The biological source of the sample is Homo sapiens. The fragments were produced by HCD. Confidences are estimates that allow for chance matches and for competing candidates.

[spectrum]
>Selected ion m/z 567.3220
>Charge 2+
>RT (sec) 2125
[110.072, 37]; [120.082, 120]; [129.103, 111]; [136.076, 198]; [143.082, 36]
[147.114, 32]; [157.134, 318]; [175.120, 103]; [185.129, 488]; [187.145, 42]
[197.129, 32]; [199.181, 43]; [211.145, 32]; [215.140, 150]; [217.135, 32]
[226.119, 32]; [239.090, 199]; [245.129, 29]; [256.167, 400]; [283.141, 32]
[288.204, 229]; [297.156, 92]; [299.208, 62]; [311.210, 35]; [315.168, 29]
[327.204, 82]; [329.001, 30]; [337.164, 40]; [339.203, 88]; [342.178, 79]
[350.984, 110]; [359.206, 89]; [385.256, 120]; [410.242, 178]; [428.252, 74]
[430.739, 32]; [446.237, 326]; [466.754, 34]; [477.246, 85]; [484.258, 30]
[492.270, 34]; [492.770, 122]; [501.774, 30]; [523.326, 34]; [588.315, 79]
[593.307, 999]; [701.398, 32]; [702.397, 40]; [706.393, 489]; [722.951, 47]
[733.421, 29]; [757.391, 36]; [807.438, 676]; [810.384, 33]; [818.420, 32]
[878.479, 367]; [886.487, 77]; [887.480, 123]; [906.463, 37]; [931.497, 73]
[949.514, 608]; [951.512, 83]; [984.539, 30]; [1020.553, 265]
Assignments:
m/z 175.120: y(1)
m/z 359.206: y(3)
m/z 446.237: y(4)
m/z 593.307: y(5)
m/z 297.156: y(5)++
m/z 706.393: y(6)
m/z 807.438: y(7)
m/z 878.479: y(8)
m/z 949.514: y(9)
m/z 1020.553: y(10)
m/z 185.129: b(2)
m/z 256.167: b(3)
m/z 327.204: b(4)
m/z 428.252: b(5)
m/z 342.178: y(3)-NH3
m/z 430.739: y(8)-H2O++
m/z 931.497: y(9)-H2O
m/z 501.774: y(10)-H2O++
m/z 410.242: b(5)-H2O
m/z 523.326: b(6)-H2O
m/z 157.134: a(2)
m/z 299.208: a(4)
m/z 143.082: internal-AA
m/z 187.145: internal-TI-CO
m/z 197.129: internal-TI-H2O
m/z 215.140: internal-TI
m/z 315.168: internal-AAAT
m/z 120.082: immonium F
Sequence: IAAATIFSPSR [0.99]
Bond coverage: 9 of 10
Protein's organism: Homo sapiens